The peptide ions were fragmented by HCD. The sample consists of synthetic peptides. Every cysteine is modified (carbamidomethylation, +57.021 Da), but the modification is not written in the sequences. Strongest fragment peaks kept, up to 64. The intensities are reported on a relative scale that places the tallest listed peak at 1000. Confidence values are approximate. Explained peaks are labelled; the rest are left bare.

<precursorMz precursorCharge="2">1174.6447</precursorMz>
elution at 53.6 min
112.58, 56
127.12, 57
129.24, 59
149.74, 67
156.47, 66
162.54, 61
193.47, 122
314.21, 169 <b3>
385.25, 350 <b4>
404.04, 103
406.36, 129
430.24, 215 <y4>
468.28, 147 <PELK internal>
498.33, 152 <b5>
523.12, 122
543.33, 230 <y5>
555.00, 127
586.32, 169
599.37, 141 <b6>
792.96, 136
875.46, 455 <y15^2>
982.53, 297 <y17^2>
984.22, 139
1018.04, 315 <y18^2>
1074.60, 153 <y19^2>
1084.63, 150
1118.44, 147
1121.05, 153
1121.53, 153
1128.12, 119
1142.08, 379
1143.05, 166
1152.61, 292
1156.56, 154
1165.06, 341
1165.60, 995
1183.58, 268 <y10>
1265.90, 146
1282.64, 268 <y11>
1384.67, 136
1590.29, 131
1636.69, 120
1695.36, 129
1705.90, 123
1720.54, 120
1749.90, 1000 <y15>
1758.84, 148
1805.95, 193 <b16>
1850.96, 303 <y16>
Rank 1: TVIALTPELKVFYQSDIPTGR 90%
Chemical formula: C108H174N26O32
Residues the ladder does not order: T1-V2, P7-K10, F12-D16, P18-R21